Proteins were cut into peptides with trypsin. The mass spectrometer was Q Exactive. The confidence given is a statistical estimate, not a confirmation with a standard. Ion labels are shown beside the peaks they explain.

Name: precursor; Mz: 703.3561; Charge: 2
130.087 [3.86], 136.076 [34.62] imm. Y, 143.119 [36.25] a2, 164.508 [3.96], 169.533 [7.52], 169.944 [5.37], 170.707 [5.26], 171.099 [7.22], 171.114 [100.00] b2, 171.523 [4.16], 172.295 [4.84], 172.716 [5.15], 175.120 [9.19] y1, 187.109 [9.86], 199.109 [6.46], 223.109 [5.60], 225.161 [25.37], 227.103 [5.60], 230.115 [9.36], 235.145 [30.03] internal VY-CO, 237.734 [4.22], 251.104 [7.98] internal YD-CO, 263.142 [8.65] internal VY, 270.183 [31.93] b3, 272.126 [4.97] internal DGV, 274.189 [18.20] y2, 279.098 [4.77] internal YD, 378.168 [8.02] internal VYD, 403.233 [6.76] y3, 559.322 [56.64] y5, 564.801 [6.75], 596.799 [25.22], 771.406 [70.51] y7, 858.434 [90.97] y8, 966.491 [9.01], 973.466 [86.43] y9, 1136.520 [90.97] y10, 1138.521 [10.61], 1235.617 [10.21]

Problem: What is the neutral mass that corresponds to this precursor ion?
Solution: Evaluating 2 × (m/z − 1.00728) gives 1404.698 Da.

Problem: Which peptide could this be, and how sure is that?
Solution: VAVYDSPDGVEVR [confident, 99%]

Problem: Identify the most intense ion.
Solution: Ion: b2. m/z: 171.114. Corresponds to the first 2 residues (VA), charge 1+.